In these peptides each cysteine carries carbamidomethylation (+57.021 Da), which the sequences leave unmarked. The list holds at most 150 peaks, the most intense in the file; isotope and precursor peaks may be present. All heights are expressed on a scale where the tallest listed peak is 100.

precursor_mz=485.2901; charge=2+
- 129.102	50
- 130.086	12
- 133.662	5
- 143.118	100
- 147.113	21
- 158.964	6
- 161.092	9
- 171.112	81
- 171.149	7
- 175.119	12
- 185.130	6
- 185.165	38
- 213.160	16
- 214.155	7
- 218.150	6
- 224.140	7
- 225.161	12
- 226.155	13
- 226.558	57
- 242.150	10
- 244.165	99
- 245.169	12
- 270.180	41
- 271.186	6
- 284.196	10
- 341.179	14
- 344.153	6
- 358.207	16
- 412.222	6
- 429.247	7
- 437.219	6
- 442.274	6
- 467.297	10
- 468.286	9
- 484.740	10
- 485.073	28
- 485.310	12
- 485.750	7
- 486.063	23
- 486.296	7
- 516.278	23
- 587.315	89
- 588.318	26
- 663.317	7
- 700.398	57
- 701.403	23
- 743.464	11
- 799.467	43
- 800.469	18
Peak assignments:
m/z 129.102: y1-H2O
m/z 130.086: y1-NH3
m/z 143.118: a2
m/z 147.113: y1
m/z 171.112: b2
m/z 185.130: int LA
m/z 185.165: int VL-CO
m/z 213.160: int VL
m/z 226.155: y2-H2O
m/z 244.165: y2
m/z 245.169: y2 13C
m/z 270.180: b3
m/z 271.186: b3 13C
m/z 284.196: int VLA
m/z 341.179: y3-NH3
m/z 358.207: y3
m/z 412.222: y4-NH3
m/z 429.247: y4
m/z 516.278: y5
m/z 587.315: y6
m/z 588.318: y6 13C
m/z 700.398: y7
m/z 701.403: y7 13C
m/z 799.467: y8
m/z 800.469: y8 13C
Candidate peptides: {"AVVLASANPK": "secure"}
PTMs: none | Molecular formula: C43H76N12O13 | Mass error: +0.2 ppm | Intensity explained: 75% | Cleavages seen: 8 of 9 | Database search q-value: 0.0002 | Source protein: ClpP/crotonase (FOMPIDRAFT_1131961, S8DX46) | Location: 61-70 | Order not fixed by the main ion series: A1-V2

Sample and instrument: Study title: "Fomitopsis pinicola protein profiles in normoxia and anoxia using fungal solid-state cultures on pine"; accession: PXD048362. The specimen is from Fomitopsis pinicola. Digestion of the proteins employed trypsin. The data come from Orbitrap Exploris 480.